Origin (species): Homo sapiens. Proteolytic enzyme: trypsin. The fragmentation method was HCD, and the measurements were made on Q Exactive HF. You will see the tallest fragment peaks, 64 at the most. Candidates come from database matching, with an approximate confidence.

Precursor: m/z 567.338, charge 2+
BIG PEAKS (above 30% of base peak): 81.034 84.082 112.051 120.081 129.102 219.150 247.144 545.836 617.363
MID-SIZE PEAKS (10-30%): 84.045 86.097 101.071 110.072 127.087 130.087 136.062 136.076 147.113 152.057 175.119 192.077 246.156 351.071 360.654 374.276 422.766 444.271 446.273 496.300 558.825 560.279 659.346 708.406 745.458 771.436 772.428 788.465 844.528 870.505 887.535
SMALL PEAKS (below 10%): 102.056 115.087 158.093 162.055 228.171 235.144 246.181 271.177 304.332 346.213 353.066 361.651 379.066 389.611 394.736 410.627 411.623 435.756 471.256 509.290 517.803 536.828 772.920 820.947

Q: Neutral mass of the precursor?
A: 1132.661 Da, i.e. (m/z − 1.00728) × 2.

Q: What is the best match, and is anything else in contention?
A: VFVK[Carbamyl]AGDKVK
Estimated confidence: 90%
Close rivals: none in contention

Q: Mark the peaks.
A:
247.144 b2
219.150 a2
617.363 y6
129.102 y1-H2O
120.081 Imm-F
84.082 Imm-K-NH3
147.113 y1
870.505 y8-NH3
771.436 y7-NH3
887.535 y8
788.465 y7
558.825 p-NH3²⁺
374.276 y3
444.271 y8²⁺
130.087 y1-NH3
517.803 y9²⁺
435.756 y8-NH3²⁺
346.213 b3
246.181 y2
509.290 y9-NH3²⁺
228.171 y2-H2O
394.736 y7²⁺

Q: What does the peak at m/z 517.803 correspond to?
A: Ion y9²⁺ is the peak at m/z 517.803: the last 9 residues (FVKAGDKVK), charge 2+.